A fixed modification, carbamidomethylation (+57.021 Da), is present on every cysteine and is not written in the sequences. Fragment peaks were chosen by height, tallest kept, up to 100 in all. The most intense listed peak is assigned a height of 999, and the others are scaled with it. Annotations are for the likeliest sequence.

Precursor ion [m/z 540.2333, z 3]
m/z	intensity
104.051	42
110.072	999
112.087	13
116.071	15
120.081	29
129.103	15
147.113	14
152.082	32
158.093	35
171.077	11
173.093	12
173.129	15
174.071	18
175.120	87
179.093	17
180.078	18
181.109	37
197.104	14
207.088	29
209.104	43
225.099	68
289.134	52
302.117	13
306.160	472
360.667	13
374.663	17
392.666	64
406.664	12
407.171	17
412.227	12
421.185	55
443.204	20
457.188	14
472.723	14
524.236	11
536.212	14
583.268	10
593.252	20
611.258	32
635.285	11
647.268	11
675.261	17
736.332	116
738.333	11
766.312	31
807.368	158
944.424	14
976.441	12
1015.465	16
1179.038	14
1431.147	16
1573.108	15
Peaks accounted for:
m/z 104.051: imm. M
m/z 110.072: imm. H
m/z 112.087: imm. R-NH3
m/z 158.093: y_1-NH3
m/z 173.093: internal AT
m/z 175.120: y_1
m/z 181.109: internal AH-CO
m/z 197.104: a_2
m/z 207.088: b_2-H2O
m/z 209.104: internal AH
m/z 225.099: b_2
m/z 289.134: y_2-NH3
m/z 306.160: y_2
m/z 406.664: b_7^2
m/z 421.185: y_3
m/z 457.188: b_4
m/z 472.723: y_8^2
m/z 536.212: y_4
m/z 611.258: b_6-CH4SO
m/z 635.285: y_5
m/z 647.268: y_11^2
m/z 675.261: b_6
m/z 736.332: y_6
m/z 807.368: y_7
m/z 944.424: y_8
m/z 1015.465: y_9
Ranked matches:
1. HSTMM[+15.9949]AHATVDDMR | strong
2. HSTM[+15.9949]MAHATVDDMR | very weak
Localization is not certain.
Modifications: oxidation on M5
Calculated monoisotopic mass: 1617.6698 Da
Error: +5.1 ppm
Backbone bonds with an ion: 12 of 13
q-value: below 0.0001
Precursor neutral mass: 1617.678 Da
Residues whose order the peaks leave open: H1-S2

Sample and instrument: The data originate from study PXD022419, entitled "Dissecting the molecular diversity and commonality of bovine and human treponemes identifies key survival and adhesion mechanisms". Sample details: material: cell pellet. Peptides were generated by digestion with trypsin. Data acquired on Q Exactive.